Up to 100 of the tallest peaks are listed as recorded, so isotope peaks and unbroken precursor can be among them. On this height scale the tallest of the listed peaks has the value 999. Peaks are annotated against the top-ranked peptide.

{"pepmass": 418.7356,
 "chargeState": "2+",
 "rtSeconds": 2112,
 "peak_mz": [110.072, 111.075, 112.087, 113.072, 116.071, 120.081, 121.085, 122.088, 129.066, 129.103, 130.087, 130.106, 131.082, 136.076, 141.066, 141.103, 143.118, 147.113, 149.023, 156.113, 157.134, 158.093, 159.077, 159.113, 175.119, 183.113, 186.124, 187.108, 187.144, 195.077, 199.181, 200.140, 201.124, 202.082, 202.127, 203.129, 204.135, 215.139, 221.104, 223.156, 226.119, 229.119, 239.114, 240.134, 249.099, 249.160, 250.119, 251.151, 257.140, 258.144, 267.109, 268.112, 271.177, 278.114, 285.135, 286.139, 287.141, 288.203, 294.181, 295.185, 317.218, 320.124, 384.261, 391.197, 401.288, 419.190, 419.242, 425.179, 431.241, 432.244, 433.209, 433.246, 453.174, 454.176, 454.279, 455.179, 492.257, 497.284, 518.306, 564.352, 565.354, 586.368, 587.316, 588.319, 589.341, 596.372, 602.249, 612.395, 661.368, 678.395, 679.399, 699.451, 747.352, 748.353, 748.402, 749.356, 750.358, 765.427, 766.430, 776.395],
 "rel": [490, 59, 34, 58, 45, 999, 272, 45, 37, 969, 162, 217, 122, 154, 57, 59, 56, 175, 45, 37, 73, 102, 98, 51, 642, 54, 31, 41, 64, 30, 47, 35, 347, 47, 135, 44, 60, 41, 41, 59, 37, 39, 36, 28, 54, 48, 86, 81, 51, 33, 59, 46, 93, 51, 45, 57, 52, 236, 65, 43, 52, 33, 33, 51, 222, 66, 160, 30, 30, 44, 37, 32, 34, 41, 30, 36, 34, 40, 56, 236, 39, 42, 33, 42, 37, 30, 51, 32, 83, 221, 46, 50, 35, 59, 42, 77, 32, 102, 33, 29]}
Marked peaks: [(112.087, "imm(R-NH3)"), (131.082, "a2"), (136.076, "imm(Y)"), (141.066, "b2-H2O"), (158.093, "y1-NH3"), (159.077, "b2"), (175.119, "y1"), (271.177, "y2-NH3"), (288.203, "y2"), (384.261, "y3-NH3"), (391.197, "NYI internal"), (401.288, "y3"), (564.352, "y4"), (565.354, "y4 13C"), (661.368, "y5-NH3"), (678.395, "y5"), (679.399, "y5 13C"), (748.402, "y6-NH3"), (765.427, "y6"), (766.430, "y6 13C")]
Putative IDs:
1. ASNYIIR	firm
Calculated monoisotopic mass: 835.4552 Da
Mass error: +1.7 ppm
Intensity explained: 27%
Precursor neutral mass: 835.457 Da
Residues the ladder does not order: none

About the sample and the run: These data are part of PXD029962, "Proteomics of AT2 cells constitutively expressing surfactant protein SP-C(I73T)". Sampled organism(s): Mus musculus. Sample details: strain: C57BL/6J; material: isolated lung alveolar type 2 cells; genotype: Sftpc I73T knock-in (I73T/CreERT). Proteins were proteolysed with trypsin. Fragment spectra were generated by HCD and measured on Q Exactive HF.